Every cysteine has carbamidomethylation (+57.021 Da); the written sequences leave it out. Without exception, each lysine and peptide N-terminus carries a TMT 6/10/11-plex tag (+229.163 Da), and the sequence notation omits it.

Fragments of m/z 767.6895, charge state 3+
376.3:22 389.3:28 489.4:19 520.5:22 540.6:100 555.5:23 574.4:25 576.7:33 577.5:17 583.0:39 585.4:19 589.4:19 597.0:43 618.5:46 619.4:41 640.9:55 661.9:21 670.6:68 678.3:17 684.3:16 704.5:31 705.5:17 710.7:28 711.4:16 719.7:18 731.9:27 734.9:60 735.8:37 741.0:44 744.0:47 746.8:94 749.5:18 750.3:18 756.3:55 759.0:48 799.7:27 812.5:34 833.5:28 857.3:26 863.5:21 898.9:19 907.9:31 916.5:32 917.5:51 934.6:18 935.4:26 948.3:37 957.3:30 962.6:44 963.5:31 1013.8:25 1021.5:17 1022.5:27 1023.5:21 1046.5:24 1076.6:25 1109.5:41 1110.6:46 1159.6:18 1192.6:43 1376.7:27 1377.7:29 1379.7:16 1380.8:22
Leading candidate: HAM[Oxidation]YCNGLM[Oxidation]EEDTVLTR - confident
Explained intensity: 39%
Fragment assignments: 540.6 b7(2+), 670.6 b9(2+), 734.9 b10(2+), 962.6 y8, 1192.6 b8, 597.0 b8(2+), 1109.5 y9, 704.5 y6, 963.5 y8 13C, 957.3 b14(2+), 1377.7 y12-17 13C, 833.5 y7, 389.3 y3, 799.7 b11(2+), 1376.7 y12-17, 1022.5 b6, 857.3 b12(2+), 1013.8 b15(2+), 555.5 y9(2+), 1023.5 b6 13C, 589.4 y5, 585.4 b3, 705.5 y6 13C

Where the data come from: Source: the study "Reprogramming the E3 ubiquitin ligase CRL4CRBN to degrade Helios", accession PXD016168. The specimen is from Homo sapiens. Sample details: run type: fraction series; strain: Jurkat; material: cells; health: T-cell acute lymphoblastic leukemia cell line; time: 4 hours; tmt channels: vehicle (DMSO) x3, ALV1 1 µM, ALV2 1 µM; fraction: 9. Enzyme: trypsin. Data were collected with CID fragmentation on Orbitrap Fusion Lumos. Fragment tolerance: 0.5 m/z.